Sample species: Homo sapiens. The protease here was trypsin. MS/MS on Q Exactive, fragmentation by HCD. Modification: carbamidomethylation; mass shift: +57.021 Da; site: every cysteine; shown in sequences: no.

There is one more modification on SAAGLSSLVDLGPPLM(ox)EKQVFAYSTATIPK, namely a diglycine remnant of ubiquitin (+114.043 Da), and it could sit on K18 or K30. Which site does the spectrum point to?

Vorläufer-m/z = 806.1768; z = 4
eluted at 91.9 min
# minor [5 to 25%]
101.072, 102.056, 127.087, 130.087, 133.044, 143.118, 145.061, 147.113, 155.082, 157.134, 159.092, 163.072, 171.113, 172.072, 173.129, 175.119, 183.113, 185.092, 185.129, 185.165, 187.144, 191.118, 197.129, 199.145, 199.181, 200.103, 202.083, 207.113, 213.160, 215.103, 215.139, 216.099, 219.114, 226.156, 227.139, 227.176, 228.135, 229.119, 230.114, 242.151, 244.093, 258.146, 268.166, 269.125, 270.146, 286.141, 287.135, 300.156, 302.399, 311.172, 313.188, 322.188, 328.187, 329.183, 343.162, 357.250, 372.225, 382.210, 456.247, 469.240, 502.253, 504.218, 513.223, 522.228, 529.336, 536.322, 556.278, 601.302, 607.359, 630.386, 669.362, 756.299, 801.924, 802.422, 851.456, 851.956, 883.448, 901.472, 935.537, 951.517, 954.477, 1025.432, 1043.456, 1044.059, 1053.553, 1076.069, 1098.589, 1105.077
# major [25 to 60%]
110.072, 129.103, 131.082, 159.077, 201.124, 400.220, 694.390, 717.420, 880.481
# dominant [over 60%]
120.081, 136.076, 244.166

The peptide is SAAGLSSLVDLGPPLM(ox)EK(gg)QVFAYSTATIPK; the site is K18. Judged by y2 at 244.166, y7 at 717.420 and y8 at 880.481, the fit is to K18 and not to K30.

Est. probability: 99%
Peak labels: y1 at 147.113, y2 at 244.166, y3 at 357.250, y5 at 529.336, y6 at 630.386, y7 at 717.420, y8 at 880.481, y9 at 951.517, y10 at 1098.589, y18++ at 1076.069, b2 at 159.077, b3 at 230.114, b4 at 287.135, b5 at 400.220, b10 at 901.472, y1-H2O at 129.103, y1-NH3 at 130.087, y2-H2O at 226.156, y2-NH3 at 227.139, y18-CH4SO++ at 1044.059, b4-H2O at 269.125, b5-H2O at 382.210, b6-H2O at 469.240, b7-H2O at 556.278, b8-H2O at 669.362, b10-H2O at 883.448, b12-H2O at 1053.553, a2 at 131.082, a5 at 372.225, parent-NH3++++ at 801.924, internal-GP-CO at 127.087, internal-GL-CO at 143.118, internal-GP at 155.082, internal-GL at 171.113, internal-LS-CO at 173.129, internal-LS-H2O at 183.113, internal-LV-CO at 185.165, internal-TI-CO at 187.144, internal-FA-CO at 191.118, internal-TI-H2O at 197.129, internal-AAG at 200.103, internal-LS at 201.124, internal-LV at 213.160, internal-VD at 215.103, internal-TI at 215.139, internal-FA at 219.114, internal-QV at 228.135, internal-DL at 229.119, internal-AGL at 242.151, internal-GLS at 258.146, internal-LGP at 268.166, internal-DLG at 286.141, internal-AAGL at 313.188, internal-LVD at 328.187, internal-AGLS at 329.183, imm(Q) at 101.072, imm(E) at 102.056, imm(F) at 120.081, imm(Y) at 136.076